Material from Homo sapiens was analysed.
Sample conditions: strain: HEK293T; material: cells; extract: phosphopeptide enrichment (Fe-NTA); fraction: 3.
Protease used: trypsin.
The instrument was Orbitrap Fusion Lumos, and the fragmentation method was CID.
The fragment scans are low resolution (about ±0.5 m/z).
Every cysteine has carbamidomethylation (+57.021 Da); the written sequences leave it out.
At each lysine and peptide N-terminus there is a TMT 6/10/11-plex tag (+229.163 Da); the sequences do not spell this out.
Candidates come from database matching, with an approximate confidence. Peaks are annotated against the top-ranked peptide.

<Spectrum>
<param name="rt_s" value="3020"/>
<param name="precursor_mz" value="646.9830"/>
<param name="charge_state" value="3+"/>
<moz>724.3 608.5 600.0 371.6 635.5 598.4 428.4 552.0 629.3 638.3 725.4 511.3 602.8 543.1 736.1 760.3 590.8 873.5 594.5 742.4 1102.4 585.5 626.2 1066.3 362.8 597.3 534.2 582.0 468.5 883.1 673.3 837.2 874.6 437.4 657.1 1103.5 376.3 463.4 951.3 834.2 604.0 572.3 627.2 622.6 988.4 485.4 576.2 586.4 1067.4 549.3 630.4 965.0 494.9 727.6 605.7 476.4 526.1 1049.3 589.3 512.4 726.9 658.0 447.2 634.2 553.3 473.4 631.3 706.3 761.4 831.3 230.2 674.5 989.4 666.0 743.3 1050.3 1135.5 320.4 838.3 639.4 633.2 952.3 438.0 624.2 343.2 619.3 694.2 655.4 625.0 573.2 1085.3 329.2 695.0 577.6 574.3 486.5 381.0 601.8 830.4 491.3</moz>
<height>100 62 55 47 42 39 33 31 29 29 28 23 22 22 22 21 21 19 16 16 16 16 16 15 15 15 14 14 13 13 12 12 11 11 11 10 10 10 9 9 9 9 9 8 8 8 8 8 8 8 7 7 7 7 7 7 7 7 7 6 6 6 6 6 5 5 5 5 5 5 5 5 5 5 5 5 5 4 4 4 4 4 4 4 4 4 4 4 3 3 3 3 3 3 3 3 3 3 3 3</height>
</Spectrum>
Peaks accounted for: 362.8 = y6(2+), 511.3 = y5-98, 512.4 = y5-98 M+1, 534.2 = y4-18 or y9(2+), 552.0 = b9(2+) or y4, 572.3 = b4, 573.2 = b4 M+1, 608.5 = b10(2+), 626.2 = y6-98, 627.2 = y6-98 M+1, 635.5 = y12-98(2+), 673.3 = b5, 674.5 = b5 M+1, 724.3 = y6, 725.4 = y6 M+1, 736.1 = b13-98(2+), 742.4 = b6-18, 743.3 = b6-18 M+1, 760.3 = b6, 761.4 = b6 M+1, 834.2 = b15-98(2+), 837.2 = y7, 838.3 = y7 M+1, 873.5 = b7, 874.6 = b7 M+1, 883.1 = b15(2+), 951.3 = y8, 952.3 = y8 M+1, 988.4 = b8, 989.4 = b8 M+1, 1066.3 = y9, 1067.4 = y9 M+1, 1102.4 = b9, 1103.5 = b9 M+1
Peptide call: GPTSTSIDNIDGT(ph)PVR
ID confidence: confident, 99%
PTMs: phosphorylation on T13 | Chemical formula: C75[13C]4H133N21[15N]O32P | Calculated mass: 1937.9298 Da | Error: -1.4 ppm | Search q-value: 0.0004 | From protein: Regulation of nuclear pre-mRNA domain-containing protein 2 (RPRD2, Q5VT52) | Residues: 711-726 | Taxon: Homo sapiens | Residues whose order the peaks leave open: G1-S4, D11-V15